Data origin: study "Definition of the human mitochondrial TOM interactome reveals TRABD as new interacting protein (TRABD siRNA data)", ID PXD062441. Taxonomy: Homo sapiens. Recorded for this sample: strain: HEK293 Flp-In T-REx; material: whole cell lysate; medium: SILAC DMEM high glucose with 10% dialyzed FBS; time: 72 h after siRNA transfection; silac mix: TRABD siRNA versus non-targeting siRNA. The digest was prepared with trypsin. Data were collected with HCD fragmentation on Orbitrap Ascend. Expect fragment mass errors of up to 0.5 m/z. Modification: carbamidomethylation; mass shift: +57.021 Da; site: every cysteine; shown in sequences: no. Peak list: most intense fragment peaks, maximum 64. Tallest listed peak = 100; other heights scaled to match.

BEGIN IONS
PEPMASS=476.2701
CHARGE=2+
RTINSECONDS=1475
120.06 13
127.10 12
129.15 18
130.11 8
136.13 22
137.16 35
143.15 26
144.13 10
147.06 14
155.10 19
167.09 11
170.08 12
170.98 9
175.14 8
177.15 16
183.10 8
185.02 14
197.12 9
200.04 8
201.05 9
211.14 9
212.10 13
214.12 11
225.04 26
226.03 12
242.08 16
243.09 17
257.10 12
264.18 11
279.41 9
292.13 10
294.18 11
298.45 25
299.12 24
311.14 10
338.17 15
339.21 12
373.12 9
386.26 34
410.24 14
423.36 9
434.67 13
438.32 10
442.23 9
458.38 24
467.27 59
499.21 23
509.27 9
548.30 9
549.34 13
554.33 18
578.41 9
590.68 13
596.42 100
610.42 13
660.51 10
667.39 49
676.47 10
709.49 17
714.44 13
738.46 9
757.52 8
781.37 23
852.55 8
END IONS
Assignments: 155.10 [y1 +K[Label:13C(6)15N(2)]], 212.10 [y2 +G], 299.12 [y3 +S], 386.26 [y4 +S], 499.21 [y5 +L], 596.42 [y6 +P], 709.49 [y7 +L], 243.09 [b2 +QN], 137.16 [y1-H2O], 225.04 [b2-H2O], 338.17 [b3-H2O], 548.30 [b5-H2O], 549.34 [b5-NH3], 467.27 [precursor-H2O²⁺]
Best match: QNLPLSSGK[Label:13C(6)15N(2)]
Chance of being right: 0.99
Modified residues: a heavy SILAC label on K9
Theoretical neutral mass: 950.5276 Da
Error: -2.1 ppm
Explained intensity: 38%
Taxon: Homo sapiens
Observed mass: 950.526 Da